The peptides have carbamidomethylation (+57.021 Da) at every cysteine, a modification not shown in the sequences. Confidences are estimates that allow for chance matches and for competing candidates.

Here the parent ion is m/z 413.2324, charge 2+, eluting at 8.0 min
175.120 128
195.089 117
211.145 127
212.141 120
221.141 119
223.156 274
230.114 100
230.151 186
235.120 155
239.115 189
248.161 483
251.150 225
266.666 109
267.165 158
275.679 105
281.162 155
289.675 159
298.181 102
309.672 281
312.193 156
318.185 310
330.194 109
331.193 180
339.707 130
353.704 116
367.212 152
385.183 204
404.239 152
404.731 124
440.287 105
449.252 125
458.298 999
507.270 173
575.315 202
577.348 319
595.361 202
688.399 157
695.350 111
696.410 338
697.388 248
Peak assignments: {"575.315": "y5", "688.399": "y6 +L", "251.150": "b2 +HL", "223.156": "a2"}
Proposed peptides:
1. HLTQQAK, probability 0.20
2. KALQHGAT, probability 0.10
3. another sequence or form, probability 0.70
The evidence is split between these peptides.

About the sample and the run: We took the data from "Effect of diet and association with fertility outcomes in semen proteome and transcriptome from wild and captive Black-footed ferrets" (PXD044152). Sample: Mustela nigripes. Sample conditions: material: semen (pooled by diet group); method: C18 nanoLC 60 min, Orbitrap Exploris 480, data-dependent acquisition. Protein digestion was performed with trypsin.